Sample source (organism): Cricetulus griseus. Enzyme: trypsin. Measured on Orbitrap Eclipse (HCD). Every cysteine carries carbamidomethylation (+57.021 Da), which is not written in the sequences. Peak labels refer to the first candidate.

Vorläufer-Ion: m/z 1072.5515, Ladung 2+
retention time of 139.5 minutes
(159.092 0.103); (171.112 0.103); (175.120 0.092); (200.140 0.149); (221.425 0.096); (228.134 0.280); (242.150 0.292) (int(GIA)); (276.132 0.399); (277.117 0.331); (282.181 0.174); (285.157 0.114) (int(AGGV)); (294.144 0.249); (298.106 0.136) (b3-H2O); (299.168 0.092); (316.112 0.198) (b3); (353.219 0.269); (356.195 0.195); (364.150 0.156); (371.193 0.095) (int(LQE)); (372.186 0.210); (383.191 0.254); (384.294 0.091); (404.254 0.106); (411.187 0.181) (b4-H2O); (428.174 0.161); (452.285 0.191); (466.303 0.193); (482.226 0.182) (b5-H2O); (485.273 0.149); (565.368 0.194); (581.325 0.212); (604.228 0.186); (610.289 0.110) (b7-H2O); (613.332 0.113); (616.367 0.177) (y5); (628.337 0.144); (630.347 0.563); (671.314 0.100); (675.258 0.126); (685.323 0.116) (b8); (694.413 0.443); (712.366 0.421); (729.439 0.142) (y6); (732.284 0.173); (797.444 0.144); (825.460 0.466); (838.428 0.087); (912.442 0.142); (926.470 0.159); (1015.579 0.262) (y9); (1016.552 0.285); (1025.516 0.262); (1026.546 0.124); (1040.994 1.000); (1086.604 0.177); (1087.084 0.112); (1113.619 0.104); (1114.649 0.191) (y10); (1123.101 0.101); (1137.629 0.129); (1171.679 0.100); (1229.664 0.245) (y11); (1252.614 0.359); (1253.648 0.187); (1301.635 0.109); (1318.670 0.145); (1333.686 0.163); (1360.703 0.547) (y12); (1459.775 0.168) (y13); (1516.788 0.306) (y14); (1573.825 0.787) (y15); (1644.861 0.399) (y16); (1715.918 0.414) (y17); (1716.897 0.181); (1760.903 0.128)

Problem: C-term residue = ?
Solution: Lysine, i.e. K.

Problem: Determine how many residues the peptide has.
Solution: Number of residues: 21.

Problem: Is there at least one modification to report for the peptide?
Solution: Modifications to report: none.

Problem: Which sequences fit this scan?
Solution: EEGIAAGGVMDVNTALQEVLK, very high, 99%

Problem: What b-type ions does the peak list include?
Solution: b3 and b8.